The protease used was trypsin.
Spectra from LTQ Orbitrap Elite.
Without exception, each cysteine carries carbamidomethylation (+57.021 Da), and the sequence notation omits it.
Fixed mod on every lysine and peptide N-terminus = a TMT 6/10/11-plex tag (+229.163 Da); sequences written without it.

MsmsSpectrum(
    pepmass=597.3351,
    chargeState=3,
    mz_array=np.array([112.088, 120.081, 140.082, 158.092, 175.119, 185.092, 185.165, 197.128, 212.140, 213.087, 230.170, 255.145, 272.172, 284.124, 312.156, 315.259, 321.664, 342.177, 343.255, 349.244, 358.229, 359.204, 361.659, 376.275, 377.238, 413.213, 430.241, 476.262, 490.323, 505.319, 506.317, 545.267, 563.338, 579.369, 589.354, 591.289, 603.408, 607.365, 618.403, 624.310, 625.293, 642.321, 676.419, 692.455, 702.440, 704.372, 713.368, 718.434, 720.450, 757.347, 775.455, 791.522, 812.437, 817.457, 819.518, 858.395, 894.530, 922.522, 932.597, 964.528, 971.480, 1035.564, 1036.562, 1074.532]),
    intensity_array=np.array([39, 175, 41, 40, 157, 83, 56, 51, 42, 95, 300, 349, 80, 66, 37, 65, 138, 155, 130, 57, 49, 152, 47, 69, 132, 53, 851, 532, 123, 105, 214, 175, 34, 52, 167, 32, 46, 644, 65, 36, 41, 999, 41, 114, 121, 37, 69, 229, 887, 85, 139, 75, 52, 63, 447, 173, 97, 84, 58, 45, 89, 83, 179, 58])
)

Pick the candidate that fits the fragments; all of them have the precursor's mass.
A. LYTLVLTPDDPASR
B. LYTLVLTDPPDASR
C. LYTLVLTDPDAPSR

C, sequence LYTLVLTDPDAPSR. Count the b and y ions that match: 12 for A, 13 for B and 15 for C.

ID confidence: 98%
Fragment assignments:
  112.09 imm. R-17
  158.09 y1-17
  175.12 y1
  185.09 internal-PS
  213.09 internal-DP
  230.17 cleaved tag
  284.12 internal-PDA
  315.26 a1
  321.66 y6^2+
  342.18 y3-17
  343.26 b1
  359.20 y3
  413.21 y4-17
  430.24 y4
  506.32 b2
  545.27 y5
  579.37 a3
  589.35 b3-18
  607.37 b3
  624.31 y6-18
  625.29 y6-17
  642.32 y6
  692.46 a4
  702.44 b4-18
  720.45 b4
  757.35 y7
  791.52 a5
  819.52 b5
  858.40 y8
  932.60 b6
  971.48 y9